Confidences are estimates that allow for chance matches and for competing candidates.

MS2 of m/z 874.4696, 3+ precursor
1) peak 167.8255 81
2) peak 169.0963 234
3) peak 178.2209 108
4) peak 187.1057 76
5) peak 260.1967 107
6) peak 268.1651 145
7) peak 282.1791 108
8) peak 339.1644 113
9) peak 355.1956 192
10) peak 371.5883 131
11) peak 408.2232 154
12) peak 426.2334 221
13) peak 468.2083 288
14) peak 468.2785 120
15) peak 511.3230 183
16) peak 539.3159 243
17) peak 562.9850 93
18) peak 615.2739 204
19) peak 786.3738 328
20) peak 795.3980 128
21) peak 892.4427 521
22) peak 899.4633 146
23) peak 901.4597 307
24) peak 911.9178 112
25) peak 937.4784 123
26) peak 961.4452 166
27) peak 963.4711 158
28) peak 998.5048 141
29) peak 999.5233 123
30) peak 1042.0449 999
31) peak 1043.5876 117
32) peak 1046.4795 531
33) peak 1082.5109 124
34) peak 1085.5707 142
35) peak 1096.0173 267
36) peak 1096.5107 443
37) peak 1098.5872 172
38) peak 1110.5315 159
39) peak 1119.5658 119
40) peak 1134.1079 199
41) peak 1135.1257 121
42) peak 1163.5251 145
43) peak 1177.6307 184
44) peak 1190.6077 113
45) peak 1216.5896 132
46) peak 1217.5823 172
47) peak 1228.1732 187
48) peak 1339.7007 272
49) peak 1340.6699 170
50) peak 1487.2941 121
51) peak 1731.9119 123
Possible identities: {"APVSALPLAPN(deam)HLGGGAVVLGAESHASK": 0.75}
Measured neutral mass: 2620.387 Da
What each peak is: 1042.0449 is y22 2+, 786.3738 is y8, 901.4597 is y19 2+, 1339.7007 is y15, 539.3159 is b6, 169.0963 is b2, 426.2334 is b5, 1134.1079 is y24 2+, 355.1956 is b4, 1177.6307 is y25 2+, 511.3230 is a6, 1098.5872 is y23 2+, 408.2232 is b5-H2O, 899.4633 is y9, 268.1651 is b3, 468.2785 is PVSAL internal, 282.1791 is ALP internal, 187.1057 is VS internal

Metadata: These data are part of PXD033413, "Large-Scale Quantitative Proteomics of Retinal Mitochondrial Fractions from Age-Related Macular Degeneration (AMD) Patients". Derived from Homo sapiens. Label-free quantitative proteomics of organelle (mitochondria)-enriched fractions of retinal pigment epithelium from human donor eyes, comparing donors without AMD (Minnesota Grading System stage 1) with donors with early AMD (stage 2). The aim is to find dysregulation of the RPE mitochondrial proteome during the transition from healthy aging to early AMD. The proteins had been digested by trypsin. Data were collected on Orbitrap Fusion Lumos.